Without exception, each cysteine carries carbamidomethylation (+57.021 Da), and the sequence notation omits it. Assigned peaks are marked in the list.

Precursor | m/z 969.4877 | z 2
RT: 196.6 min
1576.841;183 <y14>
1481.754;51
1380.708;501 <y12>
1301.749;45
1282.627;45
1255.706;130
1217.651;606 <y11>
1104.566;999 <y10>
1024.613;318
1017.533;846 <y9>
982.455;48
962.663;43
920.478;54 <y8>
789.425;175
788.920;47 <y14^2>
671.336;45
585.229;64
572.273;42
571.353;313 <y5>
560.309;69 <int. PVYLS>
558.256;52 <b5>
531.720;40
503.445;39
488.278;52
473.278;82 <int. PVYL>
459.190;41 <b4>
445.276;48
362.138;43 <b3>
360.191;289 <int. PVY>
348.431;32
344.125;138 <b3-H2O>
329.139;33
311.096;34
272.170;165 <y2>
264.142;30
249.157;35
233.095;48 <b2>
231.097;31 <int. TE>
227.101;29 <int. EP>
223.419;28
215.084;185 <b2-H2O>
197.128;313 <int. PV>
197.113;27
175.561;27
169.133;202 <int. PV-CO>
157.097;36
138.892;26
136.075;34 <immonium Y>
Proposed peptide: MTEPVYLSPSFDSVLPR
Conf.: near certain
Modifications: none
Calculated mass: 1936.9605 Da
Precursor error: +0.2 ppm
Matched intensity: 78%
Cleavages seen: 10 of 16
Organism: Homo sapiens
Observed mass: 1936.961 Da
Residues whose order the peaks leave open: M1-T2, S10-D12, S13-L15, P16-R17

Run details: Biological source: Homo sapiens. Sample conditions: strain: K562; treatment: none (nuclear proteome); extract: nuclear extract, FASP digest; method: label-free, SAX fractionation; fraction: SAX pH 6. For digestion, trypsin was used. The fragments were produced by HCD.